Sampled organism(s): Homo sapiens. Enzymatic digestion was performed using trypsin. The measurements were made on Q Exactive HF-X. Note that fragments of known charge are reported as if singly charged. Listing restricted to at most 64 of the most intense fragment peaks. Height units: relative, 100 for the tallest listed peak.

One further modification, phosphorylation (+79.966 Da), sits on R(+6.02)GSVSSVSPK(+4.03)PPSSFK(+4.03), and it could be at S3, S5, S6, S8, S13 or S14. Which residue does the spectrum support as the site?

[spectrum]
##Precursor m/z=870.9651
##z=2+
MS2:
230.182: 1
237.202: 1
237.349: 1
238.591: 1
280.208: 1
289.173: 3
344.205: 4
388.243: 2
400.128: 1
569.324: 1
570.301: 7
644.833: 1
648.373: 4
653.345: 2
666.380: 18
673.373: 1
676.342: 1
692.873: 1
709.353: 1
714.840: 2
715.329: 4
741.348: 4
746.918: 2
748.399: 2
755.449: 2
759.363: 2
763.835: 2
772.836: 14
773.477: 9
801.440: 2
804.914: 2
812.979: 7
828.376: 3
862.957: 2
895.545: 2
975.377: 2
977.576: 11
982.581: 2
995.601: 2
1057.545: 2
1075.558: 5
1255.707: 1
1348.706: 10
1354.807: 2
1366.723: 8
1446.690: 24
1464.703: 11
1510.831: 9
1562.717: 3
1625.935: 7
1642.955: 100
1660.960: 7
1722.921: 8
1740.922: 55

y12+ at 1255.707 and y13+ at 1354.807 can be explained by S3 but not by S5. Supporting ion data: y12+ at 1255.707 and y13+ at 1354.807. Fit: S3, not S6. Agreement with b7+ at 759.363, y9+ at 982.581 and y13+ at 1354.807 is found for S3 but not for S8. The answer is S3, corresponding to R(+6.02)GS(+79.97)VSSVSPK(+4.03)PPSSFK(+4.03).

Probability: 98%
Ions assigned:
289.173,b3-H3PO4+
388.243,b4-H3PO4+
569.324,y5+
648.373,y6-H2O+
666.380,y6+
673.373,b14-H3PO4++
741.348,b7-H2O+
746.918,b15-H3PO4++
748.399,b8-H3PO4+
759.363,b7+
828.376,b8-H2O+
895.545,y8+
977.576,b10-H3PO4+
982.581,y9+
1057.545,b10-H2O+
1075.558,b10+
1255.707,y12+
1354.807,y13+
1740.922,prec+